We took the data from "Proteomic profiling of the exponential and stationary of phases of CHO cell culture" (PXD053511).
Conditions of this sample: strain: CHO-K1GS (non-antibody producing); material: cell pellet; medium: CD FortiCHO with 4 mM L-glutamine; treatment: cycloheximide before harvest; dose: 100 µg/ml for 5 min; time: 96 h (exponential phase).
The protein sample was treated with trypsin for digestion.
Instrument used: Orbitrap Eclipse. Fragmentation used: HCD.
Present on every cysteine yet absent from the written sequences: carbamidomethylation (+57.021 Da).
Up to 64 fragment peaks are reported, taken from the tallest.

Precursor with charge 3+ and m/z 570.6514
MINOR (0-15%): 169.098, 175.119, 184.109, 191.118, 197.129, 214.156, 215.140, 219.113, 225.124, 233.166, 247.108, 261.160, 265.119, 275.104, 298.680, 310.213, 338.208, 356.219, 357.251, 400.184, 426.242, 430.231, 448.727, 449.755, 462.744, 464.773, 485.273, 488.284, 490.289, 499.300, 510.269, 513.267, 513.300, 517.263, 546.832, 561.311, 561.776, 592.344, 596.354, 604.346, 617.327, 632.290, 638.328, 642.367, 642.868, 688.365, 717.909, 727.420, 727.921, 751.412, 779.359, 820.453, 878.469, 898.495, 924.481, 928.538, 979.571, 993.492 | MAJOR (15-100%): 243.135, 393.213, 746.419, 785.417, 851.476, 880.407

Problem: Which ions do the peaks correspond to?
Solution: y1 +R 175.119 | y5 499.300 | y6 +P 596.354 | y6++ 298.680 | y9 +PGT 851.476 | y9++ 426.242 | y10 +K 979.571 | y10++ 490.289 | y11++ +I 546.832 | y12++ +D 604.346 | y15++ +GGI 717.909 | y16++ +G 746.419 | b2 +AF 219.113 | a2 191.118

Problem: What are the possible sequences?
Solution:
- AFGGGIDIKPGTPPIGGR (0.99)
Probably mixed in: ELIPAEEALR (2+), giving b2 243.135 | b3 356.219 | y4 488.284 | y5 617.327 | y6 688.365 | y7 785.417